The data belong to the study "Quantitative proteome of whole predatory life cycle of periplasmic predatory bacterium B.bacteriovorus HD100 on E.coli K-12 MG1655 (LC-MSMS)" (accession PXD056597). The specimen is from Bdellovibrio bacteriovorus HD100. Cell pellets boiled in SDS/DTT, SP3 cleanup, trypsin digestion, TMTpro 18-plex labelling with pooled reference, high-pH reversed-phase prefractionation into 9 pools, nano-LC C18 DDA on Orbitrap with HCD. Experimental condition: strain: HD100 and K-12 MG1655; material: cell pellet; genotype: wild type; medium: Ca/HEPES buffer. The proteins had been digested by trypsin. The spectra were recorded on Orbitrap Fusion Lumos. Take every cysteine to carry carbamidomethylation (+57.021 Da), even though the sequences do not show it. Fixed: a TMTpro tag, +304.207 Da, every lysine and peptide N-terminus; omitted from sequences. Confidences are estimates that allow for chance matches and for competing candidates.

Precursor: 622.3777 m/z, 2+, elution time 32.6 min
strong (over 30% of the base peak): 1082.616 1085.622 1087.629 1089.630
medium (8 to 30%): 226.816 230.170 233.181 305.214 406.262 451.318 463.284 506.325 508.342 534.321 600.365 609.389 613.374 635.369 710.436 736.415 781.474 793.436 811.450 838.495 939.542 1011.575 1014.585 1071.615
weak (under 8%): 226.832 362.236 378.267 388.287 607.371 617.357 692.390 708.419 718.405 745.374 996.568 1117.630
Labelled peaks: 838.50 = y6 | 508.34 = y2 | 710.44 = y4 | 406.26 = b1 | 609.39 = y3 | 635.37 = b4 | 534.32 = b3 | 736.42 = b5 | 305.21 = tag ion | 451.32 = y1 | 463.28 = b2 | 613.37 = precursor-H2O^2 | 793.44 = b6 | 781.47 = y5 | 506.33 = a3 | 378.27 = a1 | 718.41 = b5-H2O | 708.42 = a5 | 607.37 = a4 | 617.36 = b4-H2O
Rank 1: TGATTGK [confident]
Calculated mass: 1242.7429 Da
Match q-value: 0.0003
Source protein: Hit locus orf4 (Bd0108, Q6MRH6)
Protein's organism: Bdellovibrio bacteriovorus
Neutral mass: 1242.741 Da